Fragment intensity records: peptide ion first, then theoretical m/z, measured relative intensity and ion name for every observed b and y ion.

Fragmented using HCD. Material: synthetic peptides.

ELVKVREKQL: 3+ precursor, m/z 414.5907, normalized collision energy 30
132.102|3933 = y1
243.134|3708 = b2
260.160|674 = y2
386.737|2023 = y6^2+
388.255|674 = y3
450.785|9326 = y7^2+
491.806|6855 = b8^2+
500.319|10000 = y8^2+
555.835|8315 = b9^2+
556.861|2247 = y9^2+
673.399|450 = y5
772.468|1910 = y6
900.562|562 = y7

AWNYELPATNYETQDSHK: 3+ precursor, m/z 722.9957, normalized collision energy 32
147.113|600 = y1
258.124|8599 = b2
284.172|800 = y2
358.172|100 = y6^2+
371.204|2000 = y3
372.167|2600 = b3
486.231|1100 = y4
504.225|400 = y8^2+
535.230|500 = b4
561.247|400 = y9^2+
611.770|1100 = y10^2+
614.289|1000 = y5
664.273|400 = b5
695.815|10000 = y12^2+
715.337|3201 = y6
752.357|2500 = y13^2+
777.357|500 = b6
816.879|100 = y14^2+
844.380|2900 = y7
898.410|200 = y15^2+
955.432|100 = y16^2+
1007.443|2200 = y8
1121.486|2100 = y9
1222.533|2100 = y10
1293.571|1200 = y11
1390.623|6699 = y12
1503.707|500 = y13
1632.750|200 = y14

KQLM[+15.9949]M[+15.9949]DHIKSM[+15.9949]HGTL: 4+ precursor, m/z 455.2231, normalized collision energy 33
132.102|10000 = y1
233.150|1790 = y2
257.161|631 = b2
259.144|211 = b4^2+
347.183|211 = y9^3+
370.245|1263 = b3
395.200|1895 = y7^2+
451.742|316 = y8^2+
458.704|1474 = b7^2+
510.240|842 = b12^3+
515.246|1579 = b8^2+
517.280|211 = b4
520.271|2104 = y9^2+
521.244|1579 = y13^3+
529.248|2420 = b13^3+
562.930|2104 = b14^3+
563.930|526 = y14^3+
577.785|211 = y10^2+
579.294|211 = b9^2+
622.810|211 = b10^2+
651.302|421 = y11^2+
661.297|631 = y6
664.316|211 = b5
779.343|316 = b6
789.392|211 = y7
916.402|211 = b7

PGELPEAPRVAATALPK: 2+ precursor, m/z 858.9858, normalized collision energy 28
147.113|400 = y1
244.166|10000 = y2
284.124|1700 = b3
357.250|800 = y3
397.208|2300 = b4
428.287|200 = y4
547.838|100 = y11^2+
594.822|300 = b12^2+
623.304|400 = b6
645.346|700 = b13^2+
660.885|1600 = y13^2+
680.865|3201 = b14^2+
694.341|400 = b7
717.427|1899 = y14^2+
737.407|2500 = b15^2+
781.949|300 = y15^2+
785.933|300 = b16^2+
810.459|300 = y16^2+
1023.631|700 = y10
1094.668|500 = y11
1320.763|1600 = y13
1360.722|1000 = b14
1473.806|6099 = b15

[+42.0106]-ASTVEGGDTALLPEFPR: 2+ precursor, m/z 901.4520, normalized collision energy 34
175.119|400 = y1
201.087|100 = b2
272.172|1100 = y2
302.135|1200 = b3
401.203|2100 = b4
419.240|1400 = y3
530.246|1100 = b5
548.283|100 = y4
587.267|600 = b6
644.289|500 = b7
645.336|10000 = y5
758.420|2100 = y6
860.363|600 = b9
871.504|1100 = y7
931.400|200 = b10
942.541|700 = y8
1043.588|800 = y9
1158.615|300 = y10
1215.637|600 = y11
1272.658|1500 = y12
1401.701|1400 = y13
1500.769|100 = y14

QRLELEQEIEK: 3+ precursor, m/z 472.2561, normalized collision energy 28
147.113|2000 = y1
264.150|1600 = b4^2+
276.155|2100 = y2
285.167|700 = b2
320.692|1000 = b5^2+
323.674|400 = y5^2+
385.214|1100 = b6^2+
389.239|2200 = y3
398.251|600 = b3
444.737|400 = y7^2+
449.243|100 = b7^2+
513.764|500 = b8^2+
518.282|3501 = y4
527.294|10000 = b4
640.378|5498 = b5
643.851|500 = y10^2+
646.341|6001 = y5
769.420|2500 = b6
775.383|4199 = y6
888.467|1100 = y7
897.479|300 = b7
1026.521|500 = b8

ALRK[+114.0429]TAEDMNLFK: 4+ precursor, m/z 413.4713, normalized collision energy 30
147.113|7100 = y1
185.128|1000 = b2
204.136|500 = y3^2+
261.158|600 = y4^2+
292.187|300 = b4^2+
294.181|10000 = y2
341.230|1600 = b3
342.711|800 = b5^2+
378.230|2100 = b6^2+
407.265|4199 = y3
442.751|2100 = b7^2+
500.265|6099 = b8^2+
521.308|5498 = y4
565.785|1100 = b9^2+
583.367|900 = b4
652.349|400 = y5
684.415|2200 = b5
755.452|1200 = b6
767.376|400 = y6
884.495|1100 = b7
999.522|1200 = b8

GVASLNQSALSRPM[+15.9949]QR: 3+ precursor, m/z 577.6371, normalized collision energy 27
157.097|2700 = b2
228.134|1000 = b3
315.166|400 = b4
395.703|100 = y6^2+
428.250|100 = b5
452.245|200 = y7^2+
487.764|400 = y8^2+
531.280|1400 = y9^2+
595.309|1500 = y10^2+
652.330|6201 = y11^2+
708.872|3301 = y12^2+
752.388|6299 = y13^2+
757.384|200 = b8
778.896|500 = b15^2+
787.907|10000 = y14^2+

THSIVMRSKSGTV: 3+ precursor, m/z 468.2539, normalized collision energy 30
110.071|900 = imm(H)
118.086|1000 = y1
219.134|600 = y2
239.114|4900 = b2
326.146|300 = b3
433.232|500 = y8^2+
482.766|400 = y9^2+
539.308|1200 = y10^2+
578.314|300 = y6
582.824|10000 = y11^2+
592.814|500 = b11^2+
643.338|300 = b12^2+
651.353|500 = y12^2+
865.456|400 = y8
964.524|500 = y9

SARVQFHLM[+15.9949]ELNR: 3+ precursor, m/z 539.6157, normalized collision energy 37
158.092|400 = b3^2+
159.076|400 = b2
175.119|2100 = y1
271.656|400 = b5^2+
289.162|500 = y2
315.178|700 = b3
396.208|300 = y6^2+
402.246|1801 = y3
413.720|5200 = b7^2+
464.737|500 = y7^2+
470.262|1300 = b8^2+
531.289|2900 = y4
542.305|3401 = b5
543.779|800 = b9^2+
608.301|600 = b10^2+
651.835|100 = y10^2+
678.324|2000 = y5
689.373|10000 = b6
721.864|300 = b12^2+
791.408|1400 = y6
826.432|2900 = b7
928.467|300 = y7
939.516|100 = b8

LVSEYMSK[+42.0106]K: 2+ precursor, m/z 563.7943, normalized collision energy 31
147.113|300 = y1
213.160|2400 = b2
300.192|300 = b3
317.218|1100 = y2
349.681|100 = y5^2+
404.250|1899 = y3
535.291|1500 = y4
698.354|2600 = y5
827.397|900 = y6
914.429|10000 = y7
1013.497|900 = y8

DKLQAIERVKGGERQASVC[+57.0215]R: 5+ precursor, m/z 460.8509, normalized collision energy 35
175.119|1300 = y1
217.613|200 = y3^2+
243.140|300 = b4^2+
244.129|1500 = b2
335.150|2700 = y2
357.213|1100 = b3
416.547|200 = y11^3+
434.218|1300 = y3
438.727|700 = y7^2+
477.772|100 = b8^2+
485.272|600 = b4
501.604|1500 = y13^3+
503.248|300 = y8^2+
521.250|900 = y4
531.759|700 = y9^2+
544.618|10000 = y14^3+
556.309|800 = b5
560.270|3701 = y10^2+
570.320|200 = b15^3+
582.313|7598 = y15^3+
592.287|500 = y5
605.992|9600 = y16^3+
623.010|200 = b17^3+
624.317|700 = y11^2+
648.678|3101 = y17^3+
669.393|100 = b6
673.852|600 = y12^2+
686.373|300 = y18^3+
720.346|300 = y6

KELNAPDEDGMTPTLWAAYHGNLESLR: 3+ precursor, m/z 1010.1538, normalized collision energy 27
175.119|2800 = y1
258.145|600 = b2
288.203|400 = y2
371.229|1801 = b3
375.235|1801 = y3
463.246|3601 = y8^2+
485.272|600 = b4
504.278|1000 = y4
535.243|300 = b10^2+
544.778|1100 = y9^2+
556.309|6499 = b5
580.296|2100 = y10^2+
615.815|3101 = y11^2+
617.362|400 = y5
651.288|1300 = b12^2+
653.362|300 = b6
708.855|2600 = y12^2+
731.405|1300 = y6
750.338|800 = b14^2+
765.397|1000 = y13^2+
768.389|1200 = b7
788.426|8999 = y7
806.880|600 = b15^2+
864.447|4500 = y15^2+
897.431|1200 = b8
899.919|800 = b16^2+
914.971|1300 = y16^2+
925.485|8101 = y8
935.438|1300 = b17^2+
970.957|700 = b18^2+
980.491|500 = y17^2+
1009.002|2300 = y18^2+
1012.458|2300 = b9
1066.515|800 = y19^2+
1069.480|600 = b10
1088.548|5400 = y9
1121.018|900 = b20^2+
1131.036|1899 = y20^2+
1159.585|6602 = y10
1188.550|600 = y21^2+
1200.520|1500 = b11
1230.623|6099 = y11
1237.076|10000 = y22^2+
1272.595|2600 = y23^2+
1301.568|3701 = b12
1327.613|500 = b24^2+
1329.616|1400 = y24^2+
1386.158|800 = y25^2+
1416.702|4600 = y12
1450.680|400 = y26^2+
1499.668|700 = b14
1529.786|800 = y13
1612.752|1500 = b15
1630.834|300 = y14
1727.886|2000 = y15
1828.934|500 = y16
1869.869|400 = b17

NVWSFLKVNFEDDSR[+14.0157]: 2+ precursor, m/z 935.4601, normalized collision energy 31
189.135|1000 = y1
214.119|5400 = b2
276.167|10000 = y2
391.194|2400 = y3
400.198|3799 = b3
487.230|1801 = b4
506.221|500 = y4
562.273|600 = y9^2+
634.298|400 = b5
635.263|1200 = y5
692.349|1200 = y11^2+
735.865|1400 = y12^2+
747.382|1500 = b6
782.332|1300 = y6
828.904|5298 = y13^2+
875.477|400 = b7
878.439|500 = y14^2+
896.374|6602 = y7
974.546|2000 = b8
995.443|9600 = y8
1088.589|300 = b9
1123.538|6401 = y9
1236.622|4800 = y10
1383.690|2600 = y11
1470.722|3999 = y12
1594.754|600 = b13
1656.802|1400 = y13